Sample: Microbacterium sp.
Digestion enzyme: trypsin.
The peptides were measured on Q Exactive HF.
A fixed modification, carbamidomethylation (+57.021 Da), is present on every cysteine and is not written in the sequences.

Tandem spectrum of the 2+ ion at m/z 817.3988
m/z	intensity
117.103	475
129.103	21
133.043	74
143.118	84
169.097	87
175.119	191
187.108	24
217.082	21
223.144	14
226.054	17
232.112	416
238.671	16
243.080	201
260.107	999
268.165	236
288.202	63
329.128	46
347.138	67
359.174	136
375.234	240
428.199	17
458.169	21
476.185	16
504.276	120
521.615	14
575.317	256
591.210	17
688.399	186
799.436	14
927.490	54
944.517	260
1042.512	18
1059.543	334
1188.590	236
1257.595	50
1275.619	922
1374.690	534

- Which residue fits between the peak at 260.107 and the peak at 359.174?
  The gap equals 99.067 and corresponds to valine (V), which has a residue mass of 99.068.

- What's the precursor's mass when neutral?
  M = (m/z − 1.00728) × 2 = 1632.783 Da.

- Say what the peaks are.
  175.119 y1, 288.202 y2, 375.234 y3, 504.276 y4, 575.317 y5, 688.399 y6, 944.517 y8, 1059.543 y9, 1188.590 y10, 1275.619 y11, 1374.690 y12, 260.107 b2, 359.174 b3, 799.436 y7-NH3, 927.490 y8-NH3, 1042.512 y9-NH3, 1257.595 y11-H2O, 428.199 b4-H2O, 232.112 a2, 169.097 internal-VS-H2O, 187.108 internal-VS, 217.082 internal-SE, 329.128 internal-CVS-H2O, 347.138 internal-CVS, 476.185 internal-CVSE, 133.043 Imm-C(cam)

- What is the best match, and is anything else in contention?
  VCVSEDQQLAESLR (confident)

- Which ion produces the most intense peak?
  Ion: b2. m/z: 260.107. Corresponds to the first 2 residues (VC), charge 1+.